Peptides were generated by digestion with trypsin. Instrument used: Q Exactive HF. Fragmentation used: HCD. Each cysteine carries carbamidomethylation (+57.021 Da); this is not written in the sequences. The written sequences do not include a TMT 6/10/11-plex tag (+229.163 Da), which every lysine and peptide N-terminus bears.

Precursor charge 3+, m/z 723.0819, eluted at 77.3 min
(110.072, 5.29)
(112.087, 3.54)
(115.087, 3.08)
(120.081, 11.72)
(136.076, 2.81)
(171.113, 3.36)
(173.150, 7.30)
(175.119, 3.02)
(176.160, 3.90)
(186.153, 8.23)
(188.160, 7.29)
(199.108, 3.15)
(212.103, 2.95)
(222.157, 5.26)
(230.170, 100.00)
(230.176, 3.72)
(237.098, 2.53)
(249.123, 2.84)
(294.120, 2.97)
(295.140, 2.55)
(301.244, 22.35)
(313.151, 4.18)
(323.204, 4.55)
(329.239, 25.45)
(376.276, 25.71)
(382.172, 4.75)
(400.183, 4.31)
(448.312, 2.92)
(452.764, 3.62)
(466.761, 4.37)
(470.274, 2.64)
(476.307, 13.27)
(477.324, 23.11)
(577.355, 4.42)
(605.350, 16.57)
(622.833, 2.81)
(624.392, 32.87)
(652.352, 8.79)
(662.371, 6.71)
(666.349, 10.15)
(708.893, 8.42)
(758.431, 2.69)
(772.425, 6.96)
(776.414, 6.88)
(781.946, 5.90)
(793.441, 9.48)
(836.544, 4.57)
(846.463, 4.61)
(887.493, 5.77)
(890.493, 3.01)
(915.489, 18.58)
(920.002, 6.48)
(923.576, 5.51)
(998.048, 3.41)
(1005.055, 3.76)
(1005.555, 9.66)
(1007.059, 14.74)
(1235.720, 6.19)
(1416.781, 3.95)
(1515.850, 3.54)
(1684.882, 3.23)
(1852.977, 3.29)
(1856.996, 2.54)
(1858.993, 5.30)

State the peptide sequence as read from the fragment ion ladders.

The precursor ion at m/z 723.0819 carries charge 3+, so its neutral mass is 2166.224 Da.

The y series goes from the C-terminus, and its starting value is water plus a proton (19.018):
y1 376.276: +357.258 = K(+229.16)
y2 477.324: +101.048 = T
y3 624.392: +147.068 = F
y5 836.544: +212.152 = possibly L/I + V (order not shown)
y6 923.576: +87.032 = S
y 1235.720: +312.144 = an open gap
From the end of the y ladder to the whole peptide (MH+): 931.51 = an open gap

The b-ion series, read from the N-terminus, with a start of 1.007 (one proton):
b1 329.239: +328.232 = V with the terminal +229.16
b2 476.307: +147.068 = F
b3 605.350: +129.043 = E
b4 662.371: +57.021 = G
b5 776.414: +114.043 = N

Given the precursor mass, the b ion at 776.414 and the y ion at 1235.720 break bonds that are 156.10 apart: R

Combined: VFEGNR[gap 312.144]S[gap 212.152]FTK. These steps give only the mass of each gap.

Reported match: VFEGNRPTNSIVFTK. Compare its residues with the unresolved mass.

The gap of 312.144 is PTN, calculated 312.143.
The gap of 212.152 is IV, calculated 212.152.
Whole peptide: calculated 2166.220 Da, measured 2166.224.

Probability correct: 0.99
Assignments: 112.087 immonium R-NH3 | 120.081 immonium F | 171.113 PT-CO internal | 199.108 PT internal | 230.170 intact tag | 249.123 FT internal | 295.140 PTN-H2O internal | 301.244 a1 | 313.151 PTN internal | 329.239 b1 | 376.276 y1 | 400.183 PTNS internal | 448.312 a2 | 466.761 b6++ | 476.307 b2 | 477.324 y2 | 577.355 a3 | 605.350 b3 | 622.833 b9++ | 624.392 y3 | 662.371 b4 | 666.349 b10++ | 772.425 b12++ | 776.414 b5 | 781.946 y12++ | 836.544 y5 | 846.463 y13++ | 915.489 b6-NH3 | 920.002 y14++ | 923.576 y6 | 1235.720 y9